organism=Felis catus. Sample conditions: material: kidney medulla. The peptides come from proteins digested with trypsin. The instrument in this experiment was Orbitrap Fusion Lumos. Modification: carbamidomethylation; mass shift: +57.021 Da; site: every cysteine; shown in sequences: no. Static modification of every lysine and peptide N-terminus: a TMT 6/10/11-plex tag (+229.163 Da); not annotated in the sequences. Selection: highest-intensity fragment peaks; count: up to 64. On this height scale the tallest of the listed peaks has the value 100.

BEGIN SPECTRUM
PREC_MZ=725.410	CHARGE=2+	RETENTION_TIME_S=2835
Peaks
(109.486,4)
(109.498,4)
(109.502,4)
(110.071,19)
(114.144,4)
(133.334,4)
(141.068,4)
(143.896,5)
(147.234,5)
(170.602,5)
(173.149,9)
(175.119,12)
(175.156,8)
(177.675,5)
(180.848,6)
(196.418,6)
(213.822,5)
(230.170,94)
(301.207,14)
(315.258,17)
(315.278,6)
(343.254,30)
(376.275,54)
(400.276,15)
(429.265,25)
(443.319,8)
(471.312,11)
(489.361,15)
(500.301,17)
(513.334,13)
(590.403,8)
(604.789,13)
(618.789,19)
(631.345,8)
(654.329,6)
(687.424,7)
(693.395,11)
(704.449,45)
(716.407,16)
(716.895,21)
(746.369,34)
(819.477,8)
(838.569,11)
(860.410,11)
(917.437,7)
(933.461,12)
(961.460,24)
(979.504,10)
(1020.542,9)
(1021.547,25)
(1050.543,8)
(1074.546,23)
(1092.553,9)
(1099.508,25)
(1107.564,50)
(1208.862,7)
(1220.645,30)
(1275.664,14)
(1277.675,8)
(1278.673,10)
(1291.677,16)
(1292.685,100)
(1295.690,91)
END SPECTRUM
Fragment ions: 376.275 y1; 489.361 y2; 590.403 y3; 704.449 y4; 819.477 y5; 979.504 y6; 1050.543 y7; 1107.564 y8; 343.254 b1; 400.276 b2; 471.312 b3; 631.345 b4; 746.369 b5; 860.410 b6; 961.460 b7; 1074.546 b8; 687.424 y4-NH3; 315.258 a1; 443.319 a3; 933.461 a7; 716.407 prec-H2O++; 716.895 prec-NH3++; 230.170 tag ion
Proposed peptides:
1. LGACDNTLK	99%
Modified residues: only the fixed ones
Molecular formula: C56[13C]8H110N14[15N]2O19S
Share of listed intensity explained: 47%
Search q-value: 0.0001
Neutral mass: 1448.805 Da
Order not fixed by the main ion series: none